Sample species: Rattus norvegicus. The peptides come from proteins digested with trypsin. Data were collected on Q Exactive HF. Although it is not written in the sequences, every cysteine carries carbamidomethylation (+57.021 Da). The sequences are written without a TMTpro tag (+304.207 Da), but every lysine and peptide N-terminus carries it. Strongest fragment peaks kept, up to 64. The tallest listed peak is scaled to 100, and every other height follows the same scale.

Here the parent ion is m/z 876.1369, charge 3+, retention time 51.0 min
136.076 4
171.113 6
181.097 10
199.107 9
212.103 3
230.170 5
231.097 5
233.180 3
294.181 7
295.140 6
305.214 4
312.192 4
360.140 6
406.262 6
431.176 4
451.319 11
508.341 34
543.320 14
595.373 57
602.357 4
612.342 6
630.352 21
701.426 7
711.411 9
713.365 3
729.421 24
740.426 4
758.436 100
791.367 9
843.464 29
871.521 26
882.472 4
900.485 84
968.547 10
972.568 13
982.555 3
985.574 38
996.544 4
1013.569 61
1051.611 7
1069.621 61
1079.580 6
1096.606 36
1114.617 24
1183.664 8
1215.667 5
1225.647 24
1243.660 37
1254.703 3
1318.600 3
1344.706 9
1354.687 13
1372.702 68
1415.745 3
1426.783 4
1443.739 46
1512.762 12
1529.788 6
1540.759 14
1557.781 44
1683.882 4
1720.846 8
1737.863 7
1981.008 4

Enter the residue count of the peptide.
19 amino acid residues.

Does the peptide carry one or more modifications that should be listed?
No, nothing to report.

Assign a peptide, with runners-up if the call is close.
THSVNGITEEANPTIYSGK
Confidence in the match: 0.99
Other candidates: nothing close

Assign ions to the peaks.
immonium Y (136.076); internal GI (171.113); internal PT-H2O (181.097); internal PT (199.107); internal NP (212.103); internal TE (231.097); internal PTI-H2O (294.181); whole tag (305.214); internal PTI (312.192); internal TEE (360.140); b1 (406.262); internal TEEA (431.176); y1 (451.319); y2 (508.341); b2 (543.320); y3 (595.373); a3 (602.357); b3-H2O (612.342); b3 (630.352); a4 (701.426); b4-H2O (711.411); b11-H2O^2+ (713.365); b4 (729.421); y4-H2O (740.426); y4 (758.436); b5 (843.464); y5 (871.521); b6-H2O (882.472); b6 (900.485); y6 (972.568); a7 (985.574); b7-NH3 (996.544); b7 (1013.569); y7-H2O (1051.611); y7 (1069.621); b8-H2O (1096.606); b8 (1114.617); y8 (1183.664); a9 (1215.667); b9-H2O (1225.647); b9 (1243.660); y9 (1254.703); a10 (1344.706); b10-H2O (1354.687); b10 (1372.702); a11 (1415.745); b11 (1443.739); a12 (1529.788); b12-NH3 (1540.759); b12 (1557.781); b14-H2O (1737.863)